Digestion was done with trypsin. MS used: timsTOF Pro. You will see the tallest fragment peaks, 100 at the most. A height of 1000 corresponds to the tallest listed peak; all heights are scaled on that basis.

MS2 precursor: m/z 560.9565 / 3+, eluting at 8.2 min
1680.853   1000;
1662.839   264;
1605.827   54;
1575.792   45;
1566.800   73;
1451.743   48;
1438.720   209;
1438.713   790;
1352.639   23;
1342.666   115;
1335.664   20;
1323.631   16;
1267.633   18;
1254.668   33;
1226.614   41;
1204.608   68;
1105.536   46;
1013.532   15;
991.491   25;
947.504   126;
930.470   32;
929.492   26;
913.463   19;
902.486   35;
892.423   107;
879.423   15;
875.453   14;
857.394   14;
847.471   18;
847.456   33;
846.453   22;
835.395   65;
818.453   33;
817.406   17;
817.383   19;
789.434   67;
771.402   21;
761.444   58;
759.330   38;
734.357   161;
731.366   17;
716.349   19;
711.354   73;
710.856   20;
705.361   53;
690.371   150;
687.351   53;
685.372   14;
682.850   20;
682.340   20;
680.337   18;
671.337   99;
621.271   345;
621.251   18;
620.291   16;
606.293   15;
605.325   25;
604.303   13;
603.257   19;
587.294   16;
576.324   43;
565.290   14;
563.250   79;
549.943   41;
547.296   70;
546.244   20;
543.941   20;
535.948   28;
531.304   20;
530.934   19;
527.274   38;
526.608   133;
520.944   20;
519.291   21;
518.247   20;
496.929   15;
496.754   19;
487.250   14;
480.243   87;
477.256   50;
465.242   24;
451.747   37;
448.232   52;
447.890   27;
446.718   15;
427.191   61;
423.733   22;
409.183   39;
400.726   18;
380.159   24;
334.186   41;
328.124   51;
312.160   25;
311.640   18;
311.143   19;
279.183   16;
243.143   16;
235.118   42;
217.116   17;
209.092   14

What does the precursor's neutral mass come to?
Using (m/z − 1.00728) × 3, the mass is 1679.848 Da.

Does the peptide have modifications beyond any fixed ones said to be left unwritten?
Nope.

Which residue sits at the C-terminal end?
G, that is, glycine.

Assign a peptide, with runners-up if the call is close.
NKPHVNVGTIGHVDHG (confident, 99%)

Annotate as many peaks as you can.
243.143 (b_2), 311.143 (y_6++), 328.124 (y_3), 334.186 (int. PHV), 409.183 (y_4-H2O), 423.733 (b_8++), 427.191 (y_4), 446.718 (y_9++), 447.890 (y_13+++), 448.232 (int. PHVN), 465.242 (b_9-H2O++), 477.256 (b_4), 480.243 (y_14+++), 487.250 (y_10-H2O++), 546.244 (y_5-H2O), 547.296 (int. PHVNV), 576.324 (b_5), 603.257 (y_6-H2O), 621.271 (y_6), 671.337 (y_13++), 690.371 (b_6), 710.856 (y_14-H2O++), 711.354 (y_14-NH3++), 716.349 (y_7-H2O), 734.357 (y_7), 761.444 (a_7), 789.434 (b_7), 817.406 (y_8-H2O), 835.395 (y_8), 846.453 (b_8), 892.423 (y_9), 929.492 (b_9-H2O), 930.470 (b_9-NH3), 947.504 (b_9), 991.491 (y_10), 1105.536 (y_11), 1204.608 (y_12), 1254.668 (b_12), 1323.631 (y_13-H2O), 1438.720 (y_14), 1451.743 (b_14-NH3), 1566.800 (y_15), 1605.827 (b_15), 1680.853 (prec)